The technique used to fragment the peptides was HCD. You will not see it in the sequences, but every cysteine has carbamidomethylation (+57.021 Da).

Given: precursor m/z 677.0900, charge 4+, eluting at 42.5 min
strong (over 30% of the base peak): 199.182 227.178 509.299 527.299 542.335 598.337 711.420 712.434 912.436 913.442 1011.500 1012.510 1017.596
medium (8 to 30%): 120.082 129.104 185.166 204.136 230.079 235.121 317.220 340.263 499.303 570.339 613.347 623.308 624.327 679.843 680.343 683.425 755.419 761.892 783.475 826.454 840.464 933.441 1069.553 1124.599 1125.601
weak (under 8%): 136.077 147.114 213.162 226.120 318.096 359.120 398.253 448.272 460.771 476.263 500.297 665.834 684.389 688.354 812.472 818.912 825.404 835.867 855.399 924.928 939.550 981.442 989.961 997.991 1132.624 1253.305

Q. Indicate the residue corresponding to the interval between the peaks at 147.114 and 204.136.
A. Delta = 57.022; match: glycine (G) (residue mass 57.021).

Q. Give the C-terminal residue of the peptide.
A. Lysine, K.

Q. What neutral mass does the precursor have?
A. From (m/z − 1.00728) × 4 we get 2704.331 Da.

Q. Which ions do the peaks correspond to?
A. 147.114 -> y1 +K | 204.136 -> y2 +G | 317.220 -> y3 +L | 542.335 -> y5 +PQ | 712.434 -> y7 +GL | 783.475 -> y8 +A | 460.771 -> y9(2+) +H | 1017.596 -> y10 +P | 509.299 -> y10(2+) | 1132.624 -> y11 +D | 624.327 -> y12(2+) +D | 688.354 -> y13(2+) +Q | 761.892 -> y14(2+) +F | 818.912 -> y15(2+) +N | 933.441 -> y17(2+) +ND | 398.253 -> b3 +RQL | 527.299 -> b4 +E | 598.337 -> b5 +A | 711.420 -> b6 +L | 840.464 -> b7 +E | 1069.553 -> b9 +ND | 665.834 -> b11(2+) +NF | 129.104 -> y1-H2O | 679.843 -> y13-NH3(2+) | 924.928 -> y17-NH3(2+) | 835.867 -> b14-H2O(2+) | 499.303 -> a4 | 570.339 -> a5 | 683.425 -> a6 | 812.472 -> a7 | 226.120 -> internal PQ | 230.079 -> internal ND | 235.121 -> internal PH | 359.120 -> internal END | 476.263 -> internal PHAGL | 120.082 -> imm. F | 680.343 -> y13-NH3(2+) 13C

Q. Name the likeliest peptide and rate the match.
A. RQLEALENDNFQDDPHAGLPQLGK (0.99)

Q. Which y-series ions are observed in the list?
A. y1, y2, y3, y5, y7, y8, y9, y10, y11, y12, y13, y14, y15 and y17.

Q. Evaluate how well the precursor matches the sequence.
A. The m/z calculates to 677.0874, so the error is +3.8 ppm.

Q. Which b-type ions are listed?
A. b3, b4, b5, b6, b7, b9 and b11.

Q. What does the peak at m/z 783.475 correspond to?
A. Ion y8 is the peak at m/z 783.475: the last 8 residues (AGLPQLGK), charge 1+.